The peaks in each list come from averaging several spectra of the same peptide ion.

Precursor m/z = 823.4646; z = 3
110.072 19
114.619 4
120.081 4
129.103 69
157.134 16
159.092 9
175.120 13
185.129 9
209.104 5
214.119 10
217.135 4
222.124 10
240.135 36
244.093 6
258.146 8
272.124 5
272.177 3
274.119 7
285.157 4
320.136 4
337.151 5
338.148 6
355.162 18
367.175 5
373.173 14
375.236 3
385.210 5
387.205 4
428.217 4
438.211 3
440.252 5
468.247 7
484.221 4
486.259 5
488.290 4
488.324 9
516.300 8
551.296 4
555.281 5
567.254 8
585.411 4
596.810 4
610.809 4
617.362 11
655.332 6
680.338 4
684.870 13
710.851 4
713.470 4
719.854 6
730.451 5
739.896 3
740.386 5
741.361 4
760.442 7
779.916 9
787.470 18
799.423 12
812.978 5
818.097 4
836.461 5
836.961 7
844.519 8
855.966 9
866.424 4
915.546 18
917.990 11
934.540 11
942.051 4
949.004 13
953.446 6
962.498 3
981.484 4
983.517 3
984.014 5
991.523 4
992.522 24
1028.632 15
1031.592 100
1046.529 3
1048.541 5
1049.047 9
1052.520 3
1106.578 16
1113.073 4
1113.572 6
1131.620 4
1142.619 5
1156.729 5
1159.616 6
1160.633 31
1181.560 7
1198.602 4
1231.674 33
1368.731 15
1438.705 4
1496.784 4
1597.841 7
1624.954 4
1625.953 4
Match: VN(deam)ASTLKEPEEIKLAMQVVVLR - 90%
Calculated monoisotopic mass: 2467.3720 Da
Bond coverage: 8 of 21
Protein match: Glycine--tRNA ligase beta subunit (glyS, P00961)
Stretches of unproven order: V1-S4, T5-E8, P9-I12, A15-M16, V18-L21
Assigned peaks: y1 (175.120), a3 (258.146), b4-18 (355.162), b4 (373.173), y5 (585.411), y6 (713.470), y14^2+ (812.978), y8 (915.546), b18-17^2+ (983.517), b18-17^2+ M+1 (984.014), y9 (1028.632), y10 (1156.729), y14 (1624.954), y14 M+1 (1625.953)

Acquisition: Organism of origin: Escherichia coli. Peptides were fragmented with HCD.